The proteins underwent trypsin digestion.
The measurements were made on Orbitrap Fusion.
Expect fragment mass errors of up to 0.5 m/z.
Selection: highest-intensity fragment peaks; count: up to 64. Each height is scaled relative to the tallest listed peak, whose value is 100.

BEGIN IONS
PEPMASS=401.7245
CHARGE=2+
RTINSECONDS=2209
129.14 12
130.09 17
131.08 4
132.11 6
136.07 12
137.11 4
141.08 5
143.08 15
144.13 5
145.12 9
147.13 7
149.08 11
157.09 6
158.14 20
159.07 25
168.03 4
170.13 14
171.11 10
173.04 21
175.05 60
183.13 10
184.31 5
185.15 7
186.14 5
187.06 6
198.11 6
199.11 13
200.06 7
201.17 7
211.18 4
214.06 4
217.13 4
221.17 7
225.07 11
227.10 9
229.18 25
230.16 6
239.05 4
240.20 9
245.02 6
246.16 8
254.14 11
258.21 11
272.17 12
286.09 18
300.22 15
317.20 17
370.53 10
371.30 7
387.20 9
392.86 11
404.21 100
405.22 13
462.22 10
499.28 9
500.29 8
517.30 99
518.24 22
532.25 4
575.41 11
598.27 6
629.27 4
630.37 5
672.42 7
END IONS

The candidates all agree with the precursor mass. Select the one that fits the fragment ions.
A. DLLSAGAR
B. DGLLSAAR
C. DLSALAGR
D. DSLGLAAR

Choose B, DGLLSAAR.

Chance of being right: 99%
Labelled peaks: a2 = 145.12; y1-H2O = 157.09; b2 = 173.04; y1 = 175.05; y2 = 246.16; a3 = 258.21; b3 = 286.09; y3 = 317.20; y4-NH3 = 387.20; parent-H2O^2 = 392.86; y4 = 404.21; y4+i = 405.22; y5-H2O = 499.28; y5 = 517.30; y5+i = 518.24; y6 = 630.37